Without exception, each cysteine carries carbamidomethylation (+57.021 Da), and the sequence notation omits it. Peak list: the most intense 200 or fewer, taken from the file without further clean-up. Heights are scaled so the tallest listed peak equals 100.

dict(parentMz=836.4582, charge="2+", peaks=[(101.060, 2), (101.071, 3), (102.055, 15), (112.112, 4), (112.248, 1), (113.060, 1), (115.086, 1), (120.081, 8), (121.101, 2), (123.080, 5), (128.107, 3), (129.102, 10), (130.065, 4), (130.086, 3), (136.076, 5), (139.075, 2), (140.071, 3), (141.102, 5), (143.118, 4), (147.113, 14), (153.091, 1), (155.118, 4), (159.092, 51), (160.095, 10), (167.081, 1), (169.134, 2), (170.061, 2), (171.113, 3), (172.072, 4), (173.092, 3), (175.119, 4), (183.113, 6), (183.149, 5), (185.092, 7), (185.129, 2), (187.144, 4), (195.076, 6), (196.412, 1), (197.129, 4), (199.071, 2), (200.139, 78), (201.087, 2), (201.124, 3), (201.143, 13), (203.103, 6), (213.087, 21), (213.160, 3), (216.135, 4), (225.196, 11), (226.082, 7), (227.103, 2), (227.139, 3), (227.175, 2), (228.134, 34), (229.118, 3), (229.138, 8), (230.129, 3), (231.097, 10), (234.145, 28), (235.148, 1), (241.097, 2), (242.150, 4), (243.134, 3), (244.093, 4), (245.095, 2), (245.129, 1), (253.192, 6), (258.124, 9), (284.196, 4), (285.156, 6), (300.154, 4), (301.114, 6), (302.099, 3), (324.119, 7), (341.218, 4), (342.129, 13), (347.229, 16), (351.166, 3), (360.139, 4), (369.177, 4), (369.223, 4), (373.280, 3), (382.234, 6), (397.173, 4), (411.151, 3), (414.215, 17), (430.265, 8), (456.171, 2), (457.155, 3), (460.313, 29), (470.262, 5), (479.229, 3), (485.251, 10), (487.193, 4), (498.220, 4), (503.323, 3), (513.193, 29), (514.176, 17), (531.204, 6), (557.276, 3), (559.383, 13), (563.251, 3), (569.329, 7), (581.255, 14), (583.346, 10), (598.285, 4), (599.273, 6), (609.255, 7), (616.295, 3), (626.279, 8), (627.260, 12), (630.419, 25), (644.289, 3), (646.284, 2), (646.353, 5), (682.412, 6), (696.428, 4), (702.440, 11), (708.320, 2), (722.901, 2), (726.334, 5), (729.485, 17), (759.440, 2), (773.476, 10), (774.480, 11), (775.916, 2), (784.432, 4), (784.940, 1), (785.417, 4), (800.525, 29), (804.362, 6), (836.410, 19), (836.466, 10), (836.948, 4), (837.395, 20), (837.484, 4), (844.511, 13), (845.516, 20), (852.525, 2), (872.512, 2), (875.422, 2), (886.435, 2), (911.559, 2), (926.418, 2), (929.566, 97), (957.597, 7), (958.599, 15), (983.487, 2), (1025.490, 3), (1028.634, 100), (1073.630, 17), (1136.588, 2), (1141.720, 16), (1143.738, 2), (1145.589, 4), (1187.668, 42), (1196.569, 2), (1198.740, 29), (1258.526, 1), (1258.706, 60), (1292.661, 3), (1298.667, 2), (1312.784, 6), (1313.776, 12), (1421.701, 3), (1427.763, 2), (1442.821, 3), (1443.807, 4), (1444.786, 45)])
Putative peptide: ETENGLVEAVAVLISK
Confidence: 0.99
PTMs: none | Molecular formula: C73H126N18O26 | Theoretical neutral mass: 1670.9091 Da | Error: -4.3 ppm | Intensity explained: 44% | Cleavages seen: 14 of 15 | Order taken from the database: E1-T2
Annotation: 147.113: y1; 234.145: y2; 347.229: y3; 460.313: y4; 559.383: y5; 630.419: y6; 729.485: y7; 800.525: y8; 929.566: y9; 1028.634: y10; 1141.720: y11; 1198.740: y12; 1312.784: y13; 231.097: b2; 360.139: b3; 531.204: b5; 644.289: b6; 129.102: y1-H2O; 130.086: y1-NH3; 216.135: y2-H2O; 911.559: y9-H2O; 213.087: b2-H2O; 342.129: b3-H2O; 456.171: b4-H2O; 457.155: b4-NH3; 513.193: b5-H2O; 514.176: b5-NH3; 626.279: b6-H2O; 627.260: b6-NH3; 726.334: b7-NH3; 926.418: b9-NH3; 102.055: a1; 203.103: a2; 616.295: a6; 836.466: prec++; 143.118: internal GL-CO; 171.113: internal GL; 172.072: internal NG; 173.092: internal EA-CO; 183.113: internal IS-H2O; 201.087: internal EA; 201.124: internal IS; 213.160: internal LV; 226.082: internal EN-H2O; 227.175: internal LI; 229.118: internal VE; 242.150: internal AVA; 244.093: internal EN; 284.196: internal AVL; 285.156: internal NGL; 300.154: internal VEA; 301.114: internal ENG; 341.218: internal AVAV; 235.148: y2 13C

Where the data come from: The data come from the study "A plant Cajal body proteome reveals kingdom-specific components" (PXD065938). The sample material stems from Nicotiana benthamiana. The sample: material: leaf nuclear fractions and isolated Cajal bodies; extract: fluorescence-activated sorted nuclei and particles, crosslink reversed; method: label-free, Orbitrap Exploris 480, top20 HCD; pooled peak list. Digestion protease: trypsin. Multiply charged fragments may be listed at their singly charged m/z, since the data were charge-deconvoluted.